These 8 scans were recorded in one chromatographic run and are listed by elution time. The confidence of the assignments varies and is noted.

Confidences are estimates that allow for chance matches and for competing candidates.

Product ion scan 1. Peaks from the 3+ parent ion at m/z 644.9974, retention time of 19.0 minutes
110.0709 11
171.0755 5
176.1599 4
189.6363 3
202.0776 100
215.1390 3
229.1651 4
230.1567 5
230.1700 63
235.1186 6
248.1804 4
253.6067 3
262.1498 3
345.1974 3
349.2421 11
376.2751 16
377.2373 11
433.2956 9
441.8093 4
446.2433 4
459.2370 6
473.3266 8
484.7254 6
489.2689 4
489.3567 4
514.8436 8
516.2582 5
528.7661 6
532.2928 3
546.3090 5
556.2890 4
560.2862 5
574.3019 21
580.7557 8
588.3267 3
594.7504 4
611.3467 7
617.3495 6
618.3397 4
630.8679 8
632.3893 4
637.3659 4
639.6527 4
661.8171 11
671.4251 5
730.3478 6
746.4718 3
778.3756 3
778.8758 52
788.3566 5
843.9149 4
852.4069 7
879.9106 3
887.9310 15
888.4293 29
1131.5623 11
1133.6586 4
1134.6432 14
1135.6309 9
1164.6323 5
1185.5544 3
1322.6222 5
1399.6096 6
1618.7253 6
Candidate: [+229.1629]-FPHHEC[+57.0215]EIAQGK[+229.1629], carrying a sodium ion in place of a proton (+21.982 Da) at an undetermined site
Certainty: fairly high, 90%
Annotation:
m/z 110.0709: immonium H
m/z 230.1700: tag ion
m/z 349.2421: a1
m/z 376.2751: y1
m/z 377.2373: b1
m/z 433.2956: y2
m/z 528.7661: y7++
m/z 594.7504: b7++
m/z 611.3467: b3
m/z 632.3893: y4
m/z 661.8171: y9++
m/z 730.3478: y10++
m/z 778.8758: y11++
m/z 1185.5544: y8
m/z 1322.6222: y9

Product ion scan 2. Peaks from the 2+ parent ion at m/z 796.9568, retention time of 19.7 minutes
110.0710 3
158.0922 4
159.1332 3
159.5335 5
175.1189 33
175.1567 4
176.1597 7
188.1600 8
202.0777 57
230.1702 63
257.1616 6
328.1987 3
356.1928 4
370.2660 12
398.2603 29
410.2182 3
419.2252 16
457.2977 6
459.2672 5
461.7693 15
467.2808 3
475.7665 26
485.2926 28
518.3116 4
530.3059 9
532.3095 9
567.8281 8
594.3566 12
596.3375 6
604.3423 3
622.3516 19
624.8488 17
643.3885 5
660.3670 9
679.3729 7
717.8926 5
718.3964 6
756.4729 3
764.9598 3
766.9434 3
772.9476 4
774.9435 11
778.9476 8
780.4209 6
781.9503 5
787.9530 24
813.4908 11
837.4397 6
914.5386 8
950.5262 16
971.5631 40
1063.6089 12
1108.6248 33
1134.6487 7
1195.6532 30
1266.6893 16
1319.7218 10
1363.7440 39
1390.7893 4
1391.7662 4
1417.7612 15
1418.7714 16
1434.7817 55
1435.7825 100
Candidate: [+229.1629]-PASHGTGLIAGGAVR
Certainty: high, 99%
Mods: a TMT 6/10/11-plex tag on the N-terminus | Elemental formula: C66[13C]4H118N21[15N]O20 | Precursor error: -0.4 ppm | Bonds covered: 14 of 14
Annotation:
m/z 110.0710: immonium H
m/z 158.0922: y1-NH3
m/z 175.1189: y1
m/z 230.1702: tag ion
m/z 257.1616: y2-NH3
m/z 328.1987: y3-NH3
m/z 370.2660: a2
m/z 398.2603: b2
m/z 410.2182: b7-H2O++
m/z 419.2252: b7++
m/z 457.2977: a3
m/z 459.2672: y5
m/z 467.2808: b3-H2O
m/z 475.7665: b8++
m/z 485.2926: b3
m/z 530.3059: y6
m/z 532.3095: b9++
m/z 567.8281: b10++
m/z 594.3566: a4
m/z 596.3375: b11++
m/z 604.3423: b4-H2O
m/z 622.3516: b4
m/z 624.8488: b12++
m/z 643.3885: y7
m/z 660.3670: b13++
m/z 679.3729: b5
m/z 756.4729: y8
m/z 780.4209: b6
m/z 787.9530: p-H2O++
m/z 813.4908: y9
m/z 837.4397: b7
m/z 914.5386: y10
m/z 950.5262: b8
m/z 971.5631: y11
m/z 1063.6089: b9
m/z 1108.6248: y12
m/z 1134.6487: b10
m/z 1195.6532: y13
m/z 1266.6893: y14
m/z 1319.7218: b13

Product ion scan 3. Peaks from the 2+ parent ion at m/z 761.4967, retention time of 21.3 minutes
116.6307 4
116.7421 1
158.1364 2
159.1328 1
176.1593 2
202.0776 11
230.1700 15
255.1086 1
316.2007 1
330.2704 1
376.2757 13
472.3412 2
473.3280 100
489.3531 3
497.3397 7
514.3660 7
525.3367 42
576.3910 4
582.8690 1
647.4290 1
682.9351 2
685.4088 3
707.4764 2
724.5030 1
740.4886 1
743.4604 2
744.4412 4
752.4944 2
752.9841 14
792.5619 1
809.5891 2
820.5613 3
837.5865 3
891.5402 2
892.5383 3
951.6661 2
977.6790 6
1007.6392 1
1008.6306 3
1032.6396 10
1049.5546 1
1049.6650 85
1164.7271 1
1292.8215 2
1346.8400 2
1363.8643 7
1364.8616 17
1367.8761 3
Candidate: [+229.1629]-KRPLLPDPK[+229.1629]
Certainty: medium, 80%
Could also be: other - very low, 20%
Annotation:
m/z 230.1700: tag ion
m/z 330.2704: a1
m/z 376.2757: y1
m/z 473.3280: y2
m/z 497.3397: b2-NH3
m/z 514.3660: b2
m/z 525.3367: b7++
m/z 582.8690: y8++
m/z 685.4088: y4
m/z 707.4764: b4-NH3
m/z 724.5030: b4
m/z 752.4944: p-H2O++
m/z 752.9841: p-NH3++
m/z 809.5891: a5
m/z 820.5613: b5-NH3
m/z 837.5865: b5
m/z 1008.6306: y7
m/z 1032.6396: b7-NH3
m/z 1049.6650: b7
m/z 1164.7271: y8

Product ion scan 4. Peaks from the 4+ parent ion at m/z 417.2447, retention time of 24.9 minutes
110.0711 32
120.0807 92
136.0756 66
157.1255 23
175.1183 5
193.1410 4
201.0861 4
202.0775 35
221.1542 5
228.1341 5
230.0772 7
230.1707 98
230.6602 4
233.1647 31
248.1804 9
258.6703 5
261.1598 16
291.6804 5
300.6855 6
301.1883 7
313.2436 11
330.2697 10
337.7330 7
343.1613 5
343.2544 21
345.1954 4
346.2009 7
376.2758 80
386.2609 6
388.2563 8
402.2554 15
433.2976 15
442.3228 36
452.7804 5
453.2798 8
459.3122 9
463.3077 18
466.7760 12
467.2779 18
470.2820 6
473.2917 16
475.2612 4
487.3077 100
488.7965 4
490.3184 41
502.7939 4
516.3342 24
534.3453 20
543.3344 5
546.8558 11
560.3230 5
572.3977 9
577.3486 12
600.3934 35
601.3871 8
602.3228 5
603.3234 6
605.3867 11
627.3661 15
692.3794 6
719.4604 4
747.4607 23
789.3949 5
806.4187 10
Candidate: [+229.1629]-KEIFLNDSNK[+229.1629]
Certainty: fairly high, 85%
Could also be: K[+229.1629]EIFLNDSNK[+229.1629] - very low, 15%
The site of the modification is ambiguous.
Mods: a TMT 6/10/11-plex tag on the N-terminus and a TMT 6/10/11-plex tag on K10 | Elemental formula: C69[13C]8H126N16[15N]2O22 | Precursor error: -0.4 ppm | Bonds covered: 8 of 9
Annotation for the leading candidate:
m/z 120.0807: immonium F
m/z 228.1341: internal LN
m/z 230.0772: internal ND
m/z 230.1707: tag ion
m/z 233.1647: internal IF-CO
m/z 261.1598: internal IF
m/z 330.2697: a1
m/z 343.1613: internal LND
m/z 376.2758: y1
m/z 459.3122: a2
m/z 470.2820: b2-NH3
m/z 473.2917: y2-NH3
m/z 487.3077: b2
m/z 490.3184: y2
m/z 560.3230: y3-NH3
m/z 572.3977: a3
m/z 577.3486: y3
m/z 600.3934: b3
m/z 692.3794: y4
m/z 719.4604: a4
m/z 747.4607: b4
m/z 789.3949: y5-NH3
m/z 806.4187: y5

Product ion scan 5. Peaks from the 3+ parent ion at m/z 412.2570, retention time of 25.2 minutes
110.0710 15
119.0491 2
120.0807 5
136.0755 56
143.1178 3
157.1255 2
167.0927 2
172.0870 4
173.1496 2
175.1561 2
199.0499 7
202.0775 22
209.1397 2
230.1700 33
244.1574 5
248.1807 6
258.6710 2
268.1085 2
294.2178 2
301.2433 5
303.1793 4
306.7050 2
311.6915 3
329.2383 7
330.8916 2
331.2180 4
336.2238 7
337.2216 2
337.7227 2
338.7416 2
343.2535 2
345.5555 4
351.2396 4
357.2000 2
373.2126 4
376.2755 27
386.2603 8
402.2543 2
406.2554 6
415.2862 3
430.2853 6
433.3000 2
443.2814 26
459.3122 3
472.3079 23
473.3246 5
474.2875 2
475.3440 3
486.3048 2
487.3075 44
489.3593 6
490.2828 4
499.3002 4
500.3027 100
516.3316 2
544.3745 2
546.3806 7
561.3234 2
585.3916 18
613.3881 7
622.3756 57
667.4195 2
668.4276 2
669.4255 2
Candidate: [+229.1629]-VGGGIYT[-18.0106]K[+229.1629]
Certainty: fairly high, 90%
Mods: a TMT 6/10/11-plex tag on the N-terminus, dehydration on T7 and a TMT 6/10/11-plex tag on K8 | Elemental formula: C52[13C]8H97N11[15N]2O14 | Precursor error: +0.4 ppm | Bonds covered: 7 of 7
Annotation:
m/z 136.0755: immonium Y
m/z 230.1700: tag ion
m/z 301.2433: a1
m/z 303.1793: y3-NH3++
m/z 311.6915: y3++
m/z 329.2383: b1
m/z 376.2755: y1
m/z 386.2603: b2
m/z 406.2554: p-H2O+++
m/z 415.2862: a3
m/z 443.2814: b3
m/z 459.3122: y2
m/z 472.3079: a4
m/z 500.3027: b4
m/z 585.3916: a5
m/z 613.3881: b5
m/z 622.3756: y3

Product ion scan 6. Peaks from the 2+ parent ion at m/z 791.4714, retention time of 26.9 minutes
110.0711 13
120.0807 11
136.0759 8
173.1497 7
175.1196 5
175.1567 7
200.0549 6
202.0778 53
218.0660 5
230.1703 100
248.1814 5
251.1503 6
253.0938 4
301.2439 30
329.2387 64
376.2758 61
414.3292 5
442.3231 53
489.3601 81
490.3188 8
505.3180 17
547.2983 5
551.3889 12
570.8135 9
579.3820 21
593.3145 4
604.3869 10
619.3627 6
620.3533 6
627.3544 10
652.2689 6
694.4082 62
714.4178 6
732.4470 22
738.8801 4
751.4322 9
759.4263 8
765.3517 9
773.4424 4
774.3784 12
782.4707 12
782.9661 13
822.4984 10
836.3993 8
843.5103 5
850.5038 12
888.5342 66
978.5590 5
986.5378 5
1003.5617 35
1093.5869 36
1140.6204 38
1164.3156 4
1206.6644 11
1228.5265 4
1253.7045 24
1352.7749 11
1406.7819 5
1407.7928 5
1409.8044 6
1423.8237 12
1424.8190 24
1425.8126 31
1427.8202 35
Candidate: [+229.1629]-VLHN[+0.9840]GVQDLK[+229.1629]
Certainty: high, 99%
Mods: a TMT 6/10/11-plex tag on the N-terminus, deamidation on N4 and a TMT 6/10/11-plex tag on K10 | Elemental formula: C65[13C]8H122N16[15N]2O20 | Precursor error: -0.6 ppm | Bonds covered: 9 of 9 | From protein: Aminotransferase class I/II-fold pyridoxal phosphate-dependent enzyme (EU348_11375, A0A411DN26)
Annotation:
m/z 110.0711: immonium H
m/z 230.1703: tag ion
m/z 251.1503: internal LH
m/z 253.0938: internal HN[+0.9840]
m/z 301.2439: a1
m/z 329.2387: b1
m/z 376.2758: y1
m/z 414.3292: a2
m/z 442.3231: b2
m/z 489.3601: y2
m/z 547.2983: b8++
m/z 551.3889: a3
m/z 570.8135: y8++
m/z 579.3820: b3
m/z 604.3869: y3
m/z 627.3544: y9++
m/z 694.4082: b4
m/z 732.4470: y4
m/z 751.4322: b5
m/z 782.4707: p-H2O++
m/z 782.9661: p-NH3++
m/z 822.4984: a6
m/z 850.5038: b6
m/z 888.5342: y6
m/z 978.5590: b7
m/z 986.5378: y7-NH3
m/z 1003.5617: y7
m/z 1093.5869: b8
m/z 1140.6204: y8
m/z 1206.6644: b9
m/z 1253.7045: y9

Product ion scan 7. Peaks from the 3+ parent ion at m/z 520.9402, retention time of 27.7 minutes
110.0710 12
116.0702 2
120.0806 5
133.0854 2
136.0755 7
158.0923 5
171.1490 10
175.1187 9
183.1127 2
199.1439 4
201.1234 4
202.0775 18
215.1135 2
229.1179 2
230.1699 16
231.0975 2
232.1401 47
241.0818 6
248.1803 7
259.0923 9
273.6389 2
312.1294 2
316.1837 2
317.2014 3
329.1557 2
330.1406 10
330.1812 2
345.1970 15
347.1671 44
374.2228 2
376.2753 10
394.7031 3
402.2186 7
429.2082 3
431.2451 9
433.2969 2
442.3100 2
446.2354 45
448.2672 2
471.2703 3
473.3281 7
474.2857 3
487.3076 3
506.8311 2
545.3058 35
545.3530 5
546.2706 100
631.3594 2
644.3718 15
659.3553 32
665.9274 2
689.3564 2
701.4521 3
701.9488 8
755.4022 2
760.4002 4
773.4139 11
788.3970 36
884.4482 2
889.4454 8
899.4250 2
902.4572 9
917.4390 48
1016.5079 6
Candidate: [+229.1629]-SNN[+0.9840]IEEVVVN[+0.9840]GR
Certainty: fairly high, 95%
Mods: a TMT 6/10/11-plex tag on the N-terminus, deamidation on N3 and deamidation on N10 | Elemental formula: C62[13C]4H110N17[15N]O25 | Precursor error: -0.4 ppm | Bonds covered: 11 of 11 | From protein: TonB-dependent siderophore receptor (EG352_14380, A0AAD0YV23)
Annotation:
m/z 158.0923: y1-NH3
m/z 171.1490: internal VV-CO
m/z 175.1187: y1
m/z 199.1439: internal VV
m/z 201.1234: internal N[+0.9840]I-CO
m/z 215.1135: y2-NH3
m/z 229.1179: internal N[+0.9840]I
m/z 230.1699: tag ion
m/z 231.0975: internal EE-CO
m/z 232.1401: y2
m/z 241.0818: internal EE-H2O
m/z 259.0923: internal EE
m/z 317.2014: b1
m/z 329.1557: y3-H2O
m/z 330.1406: y3-NH3
m/z 347.1671: y3
m/z 429.2082: y4-NH3
m/z 431.2451: b2
m/z 446.2354: y4
m/z 545.3058: y5
m/z 546.2706: b3
m/z 631.3594: a4
m/z 644.3718: y6
m/z 659.3553: b4
m/z 755.4022: y7-H2O
m/z 760.4002: a5
m/z 773.4139: y7
m/z 788.3970: b5
m/z 884.4482: y8-H2O
m/z 889.4454: a6
m/z 899.4250: b6-H2O
m/z 902.4572: y8
m/z 917.4390: b6
m/z 1016.5079: b7

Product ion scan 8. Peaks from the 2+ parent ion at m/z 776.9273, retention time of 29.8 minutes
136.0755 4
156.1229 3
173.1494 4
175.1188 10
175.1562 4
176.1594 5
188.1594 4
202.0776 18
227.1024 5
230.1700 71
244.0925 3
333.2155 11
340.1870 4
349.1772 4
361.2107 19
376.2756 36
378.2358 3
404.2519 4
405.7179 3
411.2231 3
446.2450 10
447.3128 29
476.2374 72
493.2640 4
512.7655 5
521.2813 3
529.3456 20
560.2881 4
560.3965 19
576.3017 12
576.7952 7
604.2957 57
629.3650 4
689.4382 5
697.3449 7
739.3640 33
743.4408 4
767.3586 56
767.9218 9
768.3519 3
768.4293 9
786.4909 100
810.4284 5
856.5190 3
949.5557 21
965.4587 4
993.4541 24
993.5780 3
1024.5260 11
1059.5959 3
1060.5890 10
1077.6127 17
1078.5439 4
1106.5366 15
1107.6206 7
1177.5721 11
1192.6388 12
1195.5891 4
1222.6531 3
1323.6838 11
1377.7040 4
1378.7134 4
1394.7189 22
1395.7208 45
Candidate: [+229.1629]-TDNHIVDQLIR
Certainty: medium, 80%
Could also be: other - very low, 20%
Annotation:
m/z 175.1188: y1
m/z 230.1700: tag ion
m/z 405.7179: b5++
m/z 446.2450: b2
m/z 512.7655: b7++
m/z 529.3456: y4
m/z 560.2881: b3
m/z 576.7952: b8++
m/z 697.3449: b4
m/z 743.4408: y6
m/z 810.4284: b5
m/z 856.5190: y7
m/z 993.5780: y8
m/z 1024.5260: b7
m/z 1107.6206: y9
m/z 1222.6531: y10

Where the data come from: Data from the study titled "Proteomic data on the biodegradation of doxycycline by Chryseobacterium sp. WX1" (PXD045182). The specimen is from Chryseobacterium sp. P567. Conditions of this sample: strain: WX1; material: cells; time: 24 h; medium: doxycycline degradation medium. The digest was prepared with trypsin. Run on Orbitrap Exploris 480, fragmented with HCD.